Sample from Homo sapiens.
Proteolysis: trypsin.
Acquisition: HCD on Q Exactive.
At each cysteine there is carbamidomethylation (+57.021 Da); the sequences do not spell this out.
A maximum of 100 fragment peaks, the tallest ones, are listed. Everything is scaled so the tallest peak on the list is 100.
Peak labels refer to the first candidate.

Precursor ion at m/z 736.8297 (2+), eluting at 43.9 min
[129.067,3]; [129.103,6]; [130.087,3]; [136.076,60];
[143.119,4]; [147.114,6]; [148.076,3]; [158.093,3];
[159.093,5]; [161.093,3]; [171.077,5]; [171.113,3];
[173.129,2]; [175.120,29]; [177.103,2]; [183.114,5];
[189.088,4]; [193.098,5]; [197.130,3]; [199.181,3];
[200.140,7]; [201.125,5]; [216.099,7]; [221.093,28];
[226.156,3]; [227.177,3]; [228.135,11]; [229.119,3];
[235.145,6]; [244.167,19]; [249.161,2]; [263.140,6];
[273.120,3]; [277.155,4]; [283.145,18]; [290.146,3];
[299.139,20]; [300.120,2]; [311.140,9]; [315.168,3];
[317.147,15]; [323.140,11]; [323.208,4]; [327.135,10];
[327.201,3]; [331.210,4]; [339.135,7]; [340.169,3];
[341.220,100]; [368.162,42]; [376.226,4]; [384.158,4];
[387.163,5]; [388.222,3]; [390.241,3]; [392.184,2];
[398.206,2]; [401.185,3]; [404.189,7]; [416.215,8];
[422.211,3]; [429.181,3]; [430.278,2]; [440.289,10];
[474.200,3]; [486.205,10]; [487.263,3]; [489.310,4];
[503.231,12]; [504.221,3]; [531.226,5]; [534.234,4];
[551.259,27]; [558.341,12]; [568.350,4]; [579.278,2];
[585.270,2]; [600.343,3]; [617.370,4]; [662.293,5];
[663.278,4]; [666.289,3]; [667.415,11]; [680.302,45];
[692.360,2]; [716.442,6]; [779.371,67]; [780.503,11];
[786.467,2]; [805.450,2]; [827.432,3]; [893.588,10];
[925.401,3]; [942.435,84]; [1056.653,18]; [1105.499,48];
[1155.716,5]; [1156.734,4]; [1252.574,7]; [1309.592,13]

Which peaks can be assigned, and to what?
136.076	immonium Y
158.093	y1-NH3
175.120	y1
193.098	a2
201.125	int VE-CO
221.093	b2
229.119	int VE
235.145	int YV-CO
263.140	int YV
273.120	y2-NH3
283.145	int FY-CO
290.146	y2
299.139	int YY-CO
311.140	int FY
327.135	int YY
340.169	a3
368.162	b3
387.163	y3-NH3
392.184	int YVE
404.189	y3
503.231	a4
531.226	b4
534.234	y4-NH3
551.259	y4
662.293	y5-H2O
663.278	y5-NH3
680.302	y5
779.371	y6
925.401	y7-NH3
942.435	y7
1105.499	y8
1252.574	y9
1309.592	y10

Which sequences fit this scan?
YGFYYVEFNDR
Confidence in the match: almost certain
Probably co-isolated: TSQVYLIVQVPPK/2 at m/z 736.43, with y1 147.114, b2 189.088, y2 244.167, b3 317.147, y3 341.220, b4 416.215, y4 440.289, y5 568.350, b5 579.278, y6 667.415, b6 692.360, y7 780.503, b7 805.450, y8 893.588, y9 1056.653, y10 1155.716